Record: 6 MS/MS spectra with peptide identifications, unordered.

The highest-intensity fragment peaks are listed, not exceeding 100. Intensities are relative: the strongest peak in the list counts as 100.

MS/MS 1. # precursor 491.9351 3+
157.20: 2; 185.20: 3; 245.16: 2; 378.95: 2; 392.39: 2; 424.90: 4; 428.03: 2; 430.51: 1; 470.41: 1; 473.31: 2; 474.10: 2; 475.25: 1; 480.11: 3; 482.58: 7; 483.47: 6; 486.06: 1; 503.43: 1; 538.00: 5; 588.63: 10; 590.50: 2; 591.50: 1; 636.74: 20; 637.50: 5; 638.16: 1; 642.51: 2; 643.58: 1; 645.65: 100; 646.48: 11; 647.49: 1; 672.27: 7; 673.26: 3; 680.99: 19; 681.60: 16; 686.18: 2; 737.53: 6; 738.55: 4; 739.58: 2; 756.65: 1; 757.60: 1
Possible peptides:
- LANTEEVLEATKR	99%
Precursor mass error: -0.0 ppm
Intensity explained: 60%
Bond coverage: 4 of 12
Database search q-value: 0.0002
Protein's organism: Selaginella moellendorffii
Stretches of unproven order: E5-R13
Fragment ions:
538.00: y9^2+
588.63: y10^2+ +T
645.65: y11^2+ +N
680.99: y12^2+ +A
185.20: b2 +LA
636.74: y11-18^2+ or y11-17^2+

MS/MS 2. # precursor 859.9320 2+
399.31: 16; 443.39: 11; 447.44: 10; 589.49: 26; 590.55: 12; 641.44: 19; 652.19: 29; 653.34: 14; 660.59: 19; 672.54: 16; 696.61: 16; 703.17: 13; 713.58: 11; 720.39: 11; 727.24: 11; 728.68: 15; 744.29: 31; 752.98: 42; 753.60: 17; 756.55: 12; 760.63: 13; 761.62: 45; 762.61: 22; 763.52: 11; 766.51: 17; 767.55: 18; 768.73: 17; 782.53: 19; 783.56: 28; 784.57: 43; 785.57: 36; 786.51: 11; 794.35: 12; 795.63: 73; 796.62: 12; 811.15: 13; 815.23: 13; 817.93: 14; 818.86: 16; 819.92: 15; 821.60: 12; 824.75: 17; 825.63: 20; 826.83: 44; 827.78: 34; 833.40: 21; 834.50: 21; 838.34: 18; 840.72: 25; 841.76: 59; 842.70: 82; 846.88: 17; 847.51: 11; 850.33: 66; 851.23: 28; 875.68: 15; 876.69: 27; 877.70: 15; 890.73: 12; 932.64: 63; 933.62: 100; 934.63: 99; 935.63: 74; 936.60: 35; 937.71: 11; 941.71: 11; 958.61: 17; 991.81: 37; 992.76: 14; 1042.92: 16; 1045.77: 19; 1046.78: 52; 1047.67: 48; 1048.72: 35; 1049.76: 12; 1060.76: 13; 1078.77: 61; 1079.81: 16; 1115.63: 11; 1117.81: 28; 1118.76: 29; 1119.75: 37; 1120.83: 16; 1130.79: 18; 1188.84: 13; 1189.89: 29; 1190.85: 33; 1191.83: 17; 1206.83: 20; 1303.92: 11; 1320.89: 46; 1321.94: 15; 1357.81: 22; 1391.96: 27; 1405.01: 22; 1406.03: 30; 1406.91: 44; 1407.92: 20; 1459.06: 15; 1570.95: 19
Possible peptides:
- DVLANQSTETANLTNK	99%
Precursor mass error: +0.7 ppm
Intensity explained: 22%
Bond coverage: 12 of 15
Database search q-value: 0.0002
Protein's organism: Selaginella moellendorffii
Stretches of unproven order: D1-V2, N12-L13, N15-K16
Fragment ions:
589.49: y5
660.59: y6 +A
761.62: y7 +T
890.73: y8 +E
991.81: y9 +T
1078.77: y10 +S
1206.83: y11 +Q
1320.89: y12 +N
1391.96: y13 +A
696.61: y13^2+
752.98: y14^2+ +L
399.31: b4
641.44: b6 +NQ
728.68: b7 +S
958.61: b9 +TE
1130.79: b11 +TA
1357.81: b13 +NL
1459.06: b14 +T
1060.76: y10-18
941.71: b9-17
590.55: y5 M+1
762.61: y7 M+1
992.76: y9 M+1
1079.81: y10 M+1
1321.94: y12 M+1

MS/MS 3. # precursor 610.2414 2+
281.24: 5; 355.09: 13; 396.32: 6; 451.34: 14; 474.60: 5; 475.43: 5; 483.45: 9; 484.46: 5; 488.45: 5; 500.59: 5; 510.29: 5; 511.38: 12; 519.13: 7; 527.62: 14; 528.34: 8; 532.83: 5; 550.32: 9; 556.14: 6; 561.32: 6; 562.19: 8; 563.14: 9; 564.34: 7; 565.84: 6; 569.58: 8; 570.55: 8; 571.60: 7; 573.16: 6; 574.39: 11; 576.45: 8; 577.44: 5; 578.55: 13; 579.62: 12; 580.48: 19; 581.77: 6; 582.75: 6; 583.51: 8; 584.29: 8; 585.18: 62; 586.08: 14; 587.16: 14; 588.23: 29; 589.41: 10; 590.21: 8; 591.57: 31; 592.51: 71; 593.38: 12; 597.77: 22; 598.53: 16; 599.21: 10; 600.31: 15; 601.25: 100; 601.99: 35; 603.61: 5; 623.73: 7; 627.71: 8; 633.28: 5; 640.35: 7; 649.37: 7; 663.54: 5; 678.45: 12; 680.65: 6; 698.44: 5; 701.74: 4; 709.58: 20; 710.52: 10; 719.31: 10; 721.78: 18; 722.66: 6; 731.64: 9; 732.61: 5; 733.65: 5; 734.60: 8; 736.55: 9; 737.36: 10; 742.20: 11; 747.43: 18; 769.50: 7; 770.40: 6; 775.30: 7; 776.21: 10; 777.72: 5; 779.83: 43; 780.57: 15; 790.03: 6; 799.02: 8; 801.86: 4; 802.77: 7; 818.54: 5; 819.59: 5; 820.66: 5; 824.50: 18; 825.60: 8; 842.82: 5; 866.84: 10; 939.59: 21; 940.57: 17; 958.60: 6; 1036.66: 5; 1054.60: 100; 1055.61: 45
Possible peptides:
- HIAEEEDDDF	99%
Precursor mass error: +0.5 ppm
Intensity explained: 30%
Bond coverage: 6 of 9
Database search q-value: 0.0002
Protein's organism: Selaginella moellendorffii
Stretches of unproven order: H1-E4
Fragment ions:
281.24: y2 +DF
396.32: y3 +D
511.38: y4 +D
640.35: y5 +E
769.50: y6 +E
451.34: b4
580.48: b5 +E
709.58: b6 +E
824.50: b7 +D
939.59: b8 +D
1054.60: b9 +D
1036.66: b9-18
601.25: precursor-18^2+
710.52: b6 M+1
825.60: b7 M+1
1055.61: b9 M+1

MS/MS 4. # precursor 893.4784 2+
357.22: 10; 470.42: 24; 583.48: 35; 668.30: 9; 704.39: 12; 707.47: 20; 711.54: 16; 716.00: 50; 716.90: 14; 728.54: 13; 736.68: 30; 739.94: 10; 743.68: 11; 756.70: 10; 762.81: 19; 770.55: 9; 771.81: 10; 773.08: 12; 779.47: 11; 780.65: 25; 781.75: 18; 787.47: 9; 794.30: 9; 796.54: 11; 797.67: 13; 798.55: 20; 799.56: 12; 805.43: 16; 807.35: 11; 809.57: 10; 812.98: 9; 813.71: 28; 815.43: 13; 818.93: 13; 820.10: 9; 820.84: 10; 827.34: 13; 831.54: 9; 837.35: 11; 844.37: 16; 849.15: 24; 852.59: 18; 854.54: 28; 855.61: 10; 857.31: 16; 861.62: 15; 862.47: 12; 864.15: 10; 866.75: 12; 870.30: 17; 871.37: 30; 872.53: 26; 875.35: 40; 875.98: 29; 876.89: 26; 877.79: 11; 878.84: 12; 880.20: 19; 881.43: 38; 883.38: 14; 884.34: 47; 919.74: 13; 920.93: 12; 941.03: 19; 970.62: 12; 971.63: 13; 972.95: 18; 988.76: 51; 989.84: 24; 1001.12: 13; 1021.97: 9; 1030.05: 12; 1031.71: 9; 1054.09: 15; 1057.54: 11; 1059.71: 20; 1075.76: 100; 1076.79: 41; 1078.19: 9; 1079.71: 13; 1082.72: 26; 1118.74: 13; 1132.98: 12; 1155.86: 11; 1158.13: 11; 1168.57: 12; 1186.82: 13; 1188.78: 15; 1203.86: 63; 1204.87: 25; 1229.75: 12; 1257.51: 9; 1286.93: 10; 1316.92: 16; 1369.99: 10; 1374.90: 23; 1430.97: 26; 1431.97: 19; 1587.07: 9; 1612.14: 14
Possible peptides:
- DLQLIQSPLM[Oxidation]DVEIR	99%
Precursor mass error: +4.5 ppm
Intensity explained: 29%
Bond coverage: 6 of 14
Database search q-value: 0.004
Stretches of unproven order: D1-Q3, P8-M10, D11-R15
Fragment ions:
988.76: y8
1075.76: y9 +S
1203.86: y10 +Q
1316.92: y11 +I
357.22: b3 +DLQ
470.42: b4 +L
583.48: b5 +I
711.54: b6 +Q
798.55: b7 +S
1155.86: b10 +PLM[Oxidation]
971.63: y8-17
780.65: b7-18
884.34: precursor-18^2+
799.56: b7 M+1
989.84: y8 M+1
1076.79: y9 M+1
1204.87: y10 M+1

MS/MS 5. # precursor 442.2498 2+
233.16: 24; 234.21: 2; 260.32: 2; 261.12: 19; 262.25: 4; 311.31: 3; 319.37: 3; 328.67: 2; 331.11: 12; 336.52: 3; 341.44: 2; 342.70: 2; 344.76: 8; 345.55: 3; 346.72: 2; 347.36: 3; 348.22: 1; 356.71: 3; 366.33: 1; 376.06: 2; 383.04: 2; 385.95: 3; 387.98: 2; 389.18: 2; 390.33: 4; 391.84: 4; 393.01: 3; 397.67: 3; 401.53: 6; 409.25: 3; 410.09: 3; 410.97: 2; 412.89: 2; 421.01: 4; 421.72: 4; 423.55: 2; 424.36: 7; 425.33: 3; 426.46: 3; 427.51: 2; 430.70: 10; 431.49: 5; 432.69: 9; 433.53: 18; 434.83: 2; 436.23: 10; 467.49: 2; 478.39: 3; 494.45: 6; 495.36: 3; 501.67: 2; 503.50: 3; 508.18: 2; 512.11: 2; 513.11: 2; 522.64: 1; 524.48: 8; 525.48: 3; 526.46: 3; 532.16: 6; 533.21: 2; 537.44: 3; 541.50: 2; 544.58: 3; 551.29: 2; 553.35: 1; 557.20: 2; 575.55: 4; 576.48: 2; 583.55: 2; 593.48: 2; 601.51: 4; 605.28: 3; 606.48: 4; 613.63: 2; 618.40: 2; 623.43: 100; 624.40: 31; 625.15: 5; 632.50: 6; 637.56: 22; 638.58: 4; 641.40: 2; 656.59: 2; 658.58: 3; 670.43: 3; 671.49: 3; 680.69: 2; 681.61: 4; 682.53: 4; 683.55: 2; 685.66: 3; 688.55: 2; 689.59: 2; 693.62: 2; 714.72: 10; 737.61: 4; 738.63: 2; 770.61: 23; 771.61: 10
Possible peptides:
- LFEYAIK	99%
Precursor mass error: -0.1 ppm
Intensity explained: 40%
Bond coverage: 6 of 6
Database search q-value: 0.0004
Stretches of unproven order: none
Fragment ions:
260.32: y2 +IK
331.11: y3 +A
494.45: y4 +Y
623.43: y5 +E
770.61: y6 +F
261.12: b2 +LF
390.33: b3 +E
737.61: b6 +YAI
233.16: a2
433.53: precursor-18^2+
738.63: b6 M+1
771.61: y6 M+1

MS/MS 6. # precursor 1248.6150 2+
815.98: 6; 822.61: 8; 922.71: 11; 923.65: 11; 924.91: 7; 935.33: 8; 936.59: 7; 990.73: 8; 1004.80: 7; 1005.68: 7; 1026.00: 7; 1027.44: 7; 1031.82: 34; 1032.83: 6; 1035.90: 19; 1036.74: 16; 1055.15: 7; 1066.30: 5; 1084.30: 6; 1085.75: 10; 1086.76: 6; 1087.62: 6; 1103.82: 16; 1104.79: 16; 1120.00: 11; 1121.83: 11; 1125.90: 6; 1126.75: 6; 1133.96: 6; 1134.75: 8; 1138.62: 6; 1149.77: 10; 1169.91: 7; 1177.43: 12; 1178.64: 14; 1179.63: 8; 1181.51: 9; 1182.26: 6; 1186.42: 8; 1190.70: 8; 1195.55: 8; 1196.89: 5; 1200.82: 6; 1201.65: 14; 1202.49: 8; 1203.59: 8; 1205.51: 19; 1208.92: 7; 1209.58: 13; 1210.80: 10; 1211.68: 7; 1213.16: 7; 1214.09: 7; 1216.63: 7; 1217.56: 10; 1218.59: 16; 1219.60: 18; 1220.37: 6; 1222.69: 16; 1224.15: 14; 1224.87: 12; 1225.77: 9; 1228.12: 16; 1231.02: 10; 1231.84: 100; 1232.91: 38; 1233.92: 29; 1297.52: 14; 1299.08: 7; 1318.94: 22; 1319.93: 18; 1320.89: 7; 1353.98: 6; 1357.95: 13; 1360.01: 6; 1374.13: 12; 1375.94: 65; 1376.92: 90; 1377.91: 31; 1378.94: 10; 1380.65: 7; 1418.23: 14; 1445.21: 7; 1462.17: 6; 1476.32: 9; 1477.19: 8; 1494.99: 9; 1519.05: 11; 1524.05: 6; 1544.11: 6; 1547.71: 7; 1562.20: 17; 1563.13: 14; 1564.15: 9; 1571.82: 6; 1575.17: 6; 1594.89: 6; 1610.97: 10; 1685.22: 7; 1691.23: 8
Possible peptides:
- VVIDYDTESVGSPVLTM[Oxidation]EEAVAR	90%
Precursor mass error: +2.1 ppm
Intensity explained: 32%
Bond coverage: 8 of 22
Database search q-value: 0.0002
Stretches of unproven order: I3-T7, S9-V10, V14-L15, T16-R23
Fragment ions:
922.71: y8
1134.75: y10 +VL
1231.84: y11 +P
1318.94: y12 +S
1375.94: y13 +G
1562.20: y15 +SV
1691.23: y16 +E
1149.77: y21^2+
1121.83: b10
1178.64: b11 +G
1575.17: b15
1357.95: y13-18
1544.11: y15-18
1004.80: b9-18
1103.82: b10-18
1035.90: y9 or y19^2+
1179.63: b11 M+1
1232.91: y11 M+1
1319.93: y12 M+1
1563.13: y15 M+1

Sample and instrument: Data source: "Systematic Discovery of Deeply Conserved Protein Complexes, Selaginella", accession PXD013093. Sample source (organism): Selaginella moellendorffii. The enzyme used for digestion was trypsin. The mass spectrometer was Orbitrap Fusion Lumos. Fragments were measured at unit resolution, so match them within 0.5 m/z.